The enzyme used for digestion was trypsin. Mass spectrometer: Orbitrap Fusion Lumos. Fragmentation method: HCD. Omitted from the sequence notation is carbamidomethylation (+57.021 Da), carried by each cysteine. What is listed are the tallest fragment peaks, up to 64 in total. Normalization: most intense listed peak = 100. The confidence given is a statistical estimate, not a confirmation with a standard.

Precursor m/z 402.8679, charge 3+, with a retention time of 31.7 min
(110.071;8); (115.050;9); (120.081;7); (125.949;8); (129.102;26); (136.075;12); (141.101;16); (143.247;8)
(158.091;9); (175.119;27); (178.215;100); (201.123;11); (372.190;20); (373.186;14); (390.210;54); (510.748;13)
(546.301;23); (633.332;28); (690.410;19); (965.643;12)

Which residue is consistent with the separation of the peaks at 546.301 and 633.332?
A gap of 87.031 fits serine (S), residue mass 87.032.

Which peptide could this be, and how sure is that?
K[GG]EMASGVNTR 99%

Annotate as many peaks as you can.
158.091	y1-NH3
175.119	y1
372.190	b2
373.186	y3-NH3
390.210	y3
546.301	y5
633.332	y6

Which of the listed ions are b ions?
b2.

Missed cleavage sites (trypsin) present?
None.

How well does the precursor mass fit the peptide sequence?
The calculated value is m/z 402.8680, and the resulting error is -0.3 ppm.